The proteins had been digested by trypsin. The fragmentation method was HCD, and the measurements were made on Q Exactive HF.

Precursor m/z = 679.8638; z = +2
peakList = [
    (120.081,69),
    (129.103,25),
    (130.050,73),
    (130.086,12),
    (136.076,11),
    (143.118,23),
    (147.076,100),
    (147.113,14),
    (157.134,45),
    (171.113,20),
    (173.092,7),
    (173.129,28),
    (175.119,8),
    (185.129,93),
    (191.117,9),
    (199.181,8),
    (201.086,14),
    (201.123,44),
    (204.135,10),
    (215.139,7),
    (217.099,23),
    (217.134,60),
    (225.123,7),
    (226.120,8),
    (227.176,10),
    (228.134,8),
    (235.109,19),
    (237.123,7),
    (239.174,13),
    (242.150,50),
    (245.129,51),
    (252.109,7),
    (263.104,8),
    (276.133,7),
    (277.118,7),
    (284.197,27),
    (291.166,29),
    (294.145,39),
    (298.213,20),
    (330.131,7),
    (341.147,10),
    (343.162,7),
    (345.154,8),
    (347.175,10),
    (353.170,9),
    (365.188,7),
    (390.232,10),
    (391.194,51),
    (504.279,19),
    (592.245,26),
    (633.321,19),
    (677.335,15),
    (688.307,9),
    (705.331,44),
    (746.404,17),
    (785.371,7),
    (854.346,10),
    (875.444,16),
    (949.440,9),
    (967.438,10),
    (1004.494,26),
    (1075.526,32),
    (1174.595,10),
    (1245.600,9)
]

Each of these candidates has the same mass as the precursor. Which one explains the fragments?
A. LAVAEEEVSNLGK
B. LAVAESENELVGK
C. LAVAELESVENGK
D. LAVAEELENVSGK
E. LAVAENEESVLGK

The answer is LAVAEELENVSGK, option D.

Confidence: 0.99
Fragment annotation:
b2	185.129
int AVA	242.150
a2	157.134
y10	1075.526
y3	291.166
b3	284.197
y9	1004.494
y1-H2O	129.103
y5	504.279
y6	633.321
y7	746.404
y8	875.444
y1	147.113
y1-NH3	130.086
y2	204.135
y4	390.232
y11	1174.595
int AEE	330.131
int ENV	343.162